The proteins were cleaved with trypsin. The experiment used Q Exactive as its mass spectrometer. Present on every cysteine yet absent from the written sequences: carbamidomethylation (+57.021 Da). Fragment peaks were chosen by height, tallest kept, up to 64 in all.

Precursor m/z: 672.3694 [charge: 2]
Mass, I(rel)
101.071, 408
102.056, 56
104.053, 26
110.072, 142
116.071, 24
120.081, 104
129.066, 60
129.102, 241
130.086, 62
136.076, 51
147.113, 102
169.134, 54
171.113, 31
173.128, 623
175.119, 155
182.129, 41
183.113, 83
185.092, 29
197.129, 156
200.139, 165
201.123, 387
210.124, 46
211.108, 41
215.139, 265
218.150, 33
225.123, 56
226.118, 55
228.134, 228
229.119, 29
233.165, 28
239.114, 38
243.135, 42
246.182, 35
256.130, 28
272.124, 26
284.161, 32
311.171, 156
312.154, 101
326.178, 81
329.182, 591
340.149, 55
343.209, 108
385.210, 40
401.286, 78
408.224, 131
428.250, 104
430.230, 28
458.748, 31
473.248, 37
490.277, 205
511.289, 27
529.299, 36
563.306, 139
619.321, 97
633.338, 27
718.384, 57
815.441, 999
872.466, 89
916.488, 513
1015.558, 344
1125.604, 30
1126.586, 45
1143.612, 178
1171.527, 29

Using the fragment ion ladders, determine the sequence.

Neutral precursor mass: 1342.724 Da, from m/z 672.3694 at charge 2+.

Stepping through the y ions from the C-terminus, beginning from water plus a proton (19.018):
y1 175.119: +156.101 = R
y3 343.209: +168.090 = a gap that could be A + P
y4 490.277: +147.068 = F
y5 619.321: +129.044 = E
y6 718.384: +99.063 = V
y7 815.441: +97.057 = P
y8 916.488: +101.047 = T
y9 1015.558: +99.070 = V
y10 1143.612: +128.054 = Q
Between the last y ion and the whole peptide (MH+): 200.12 = a gap that could be L/I + S, or T + V

Start at 1.007 (a proton) and follow the b series from the N-terminus:
b2 201.123: +200.116 = a gap that could be L/I + S, or T + V
b3 329.182: +128.059 = Q
b4 428.250: +99.068 = V
b5 529.299: +101.049 = T

From these steps alone: [200.116]QVTPVEF[168.090]R.

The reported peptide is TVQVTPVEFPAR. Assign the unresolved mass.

200.116 Da is TV, whose residues add up to 200.116.
168.090 Da is PA, whose residues add up to 168.090.
Total: 1342.725 Da calculated, 1342.724 Da from the precursor.

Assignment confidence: 99%
Assignments: Q immonium 101.071, E immonium 102.056, F immonium 120.081, int PV-CO 169.134, a2 173.128, y1 175.119, b2-H2O 183.113, int PV 197.129, int VQ-CO 200.139, b2 201.123, int VE-H2O 211.108, int VQ 228.134, int VE 229.119, b3-H2O 311.171, b3-NH3 312.154, b3 329.182, y3 343.209, y7^2 408.224, b4 428.250, y8^2 458.748, y4-NH3 473.248, y4 490.277, b5-H2O 511.289, b5 529.299, y10-H2O^2 563.306, y5 619.321, y6 718.384, y7 815.441, y8 916.488, y9 1015.558, y10-H2O 1125.604, y10-NH3 1126.586, y10 1143.612